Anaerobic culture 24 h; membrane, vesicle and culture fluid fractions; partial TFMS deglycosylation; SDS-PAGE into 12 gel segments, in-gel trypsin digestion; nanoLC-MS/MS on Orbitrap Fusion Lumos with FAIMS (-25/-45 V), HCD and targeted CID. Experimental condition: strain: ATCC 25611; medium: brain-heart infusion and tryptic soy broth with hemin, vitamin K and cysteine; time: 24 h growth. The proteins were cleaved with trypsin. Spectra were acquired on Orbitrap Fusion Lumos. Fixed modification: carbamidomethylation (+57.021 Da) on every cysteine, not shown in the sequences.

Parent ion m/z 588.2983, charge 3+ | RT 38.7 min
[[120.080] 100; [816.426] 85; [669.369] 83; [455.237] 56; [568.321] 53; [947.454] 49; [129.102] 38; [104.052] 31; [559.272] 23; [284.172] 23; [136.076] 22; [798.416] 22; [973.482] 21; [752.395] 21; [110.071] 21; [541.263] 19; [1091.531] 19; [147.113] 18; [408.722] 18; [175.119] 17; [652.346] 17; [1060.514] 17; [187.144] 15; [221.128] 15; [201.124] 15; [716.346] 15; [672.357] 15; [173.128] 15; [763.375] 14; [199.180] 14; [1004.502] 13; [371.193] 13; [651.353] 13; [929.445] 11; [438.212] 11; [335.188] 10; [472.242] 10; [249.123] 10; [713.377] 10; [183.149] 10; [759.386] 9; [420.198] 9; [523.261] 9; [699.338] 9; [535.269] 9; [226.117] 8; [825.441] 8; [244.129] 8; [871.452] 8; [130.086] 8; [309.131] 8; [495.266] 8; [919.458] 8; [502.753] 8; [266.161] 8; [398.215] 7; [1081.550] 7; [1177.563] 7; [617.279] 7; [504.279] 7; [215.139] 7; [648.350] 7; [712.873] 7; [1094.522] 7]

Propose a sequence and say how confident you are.
1) KDDISLSGMFTLGNHK: 0.99

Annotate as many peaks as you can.
147.113 (y1), 284.172 (y2), 398.215 (y3), 455.237 (y4), 568.321 (y5), 669.369 (y6), 335.188 (y6(2+)), 408.722 (y7(2+)), 1004.502 (y9), 502.753 (y9(2+)), 1091.531 (y10), 244.129 (b2), 472.242 (b4), 559.272 (b5), 672.357 (b6), 759.386 (b7), 947.454 (b9), 1094.522 (b10), 129.102 (y1-H2O), 130.086 (y1-NH3), 266.161 (y2-H2O), 438.212 (y4-NH3), 651.353 (y6-H2O), 652.346 (y6-NH3), 226.117 (b2-H2O), 541.263 (b5-H2O), 371.193 (b7-H2O(2+)), 929.445 (b9-H2O), 1177.563 (b11-H2O), 919.458 (a9), 173.128 (internal-IS-CO), 187.144 (internal-TL-CO), 201.124 (internal-IS), 215.139 (internal-TL), 221.128 (internal-FT-CO), 249.123 (internal-FT), 309.131 (internal-GNH), 104.052 (imm(M)), 110.071 (imm(H)), 120.080 (imm(F))

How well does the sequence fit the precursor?
The error is +0.6 ppm relative to the theoretical m/z of 588.2979.

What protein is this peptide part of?
TonB-dependent receptor (CTM62_04825, A0A2D3L693), residues 340 to 355; the same sequence is also encoded elsewhere (other genes: 9).

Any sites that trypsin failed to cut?
Missed cleavage count: 1; located after K1.

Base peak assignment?
That peak, m/z 120.080, is imm(F): the immonium ion of phenylalanine.